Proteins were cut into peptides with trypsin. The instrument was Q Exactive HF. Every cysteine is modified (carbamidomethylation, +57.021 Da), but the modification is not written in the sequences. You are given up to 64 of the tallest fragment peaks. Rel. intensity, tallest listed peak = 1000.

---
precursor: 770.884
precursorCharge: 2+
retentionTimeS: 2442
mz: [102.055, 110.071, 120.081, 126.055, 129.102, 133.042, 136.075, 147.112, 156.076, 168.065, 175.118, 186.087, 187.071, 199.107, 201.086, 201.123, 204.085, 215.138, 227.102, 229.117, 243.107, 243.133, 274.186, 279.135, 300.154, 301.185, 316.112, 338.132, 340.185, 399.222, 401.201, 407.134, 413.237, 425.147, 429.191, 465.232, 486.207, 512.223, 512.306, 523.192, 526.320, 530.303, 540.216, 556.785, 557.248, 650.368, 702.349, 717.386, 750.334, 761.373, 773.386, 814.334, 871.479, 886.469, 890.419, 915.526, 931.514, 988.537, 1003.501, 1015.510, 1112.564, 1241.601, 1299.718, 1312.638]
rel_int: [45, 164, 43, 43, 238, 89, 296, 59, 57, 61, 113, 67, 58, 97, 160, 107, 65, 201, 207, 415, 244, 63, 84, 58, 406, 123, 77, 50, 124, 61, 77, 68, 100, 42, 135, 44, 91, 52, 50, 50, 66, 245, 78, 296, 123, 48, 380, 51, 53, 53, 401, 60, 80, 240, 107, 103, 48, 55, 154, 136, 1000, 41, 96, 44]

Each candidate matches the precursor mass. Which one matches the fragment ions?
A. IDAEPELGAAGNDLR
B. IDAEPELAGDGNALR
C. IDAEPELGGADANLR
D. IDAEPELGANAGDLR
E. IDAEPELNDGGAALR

Answer: B, IDAEPELAGDGNALR.

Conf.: 99%
What each peak is: imm(E) = 102.055, y1 = 175.118, int NA = 186.087, int DA = 187.071, int EP-CO = 199.107, int AE = 201.086, a2 = 201.123, int EL-CO = 215.138, int EP = 227.102, b2 = 229.117, int GNA = 243.107, int EL = 243.133, b3 = 300.154, int DAE = 316.112, int PEL = 340.185, a4 = 401.201, b4 = 429.191, y5 = 530.303, y11++ = 556.785, y7 = 702.349, y8 = 773.386, y9 = 886.469, y10 = 1015.510, y11 = 1112.564, y12 = 1241.601, y13 = 1312.638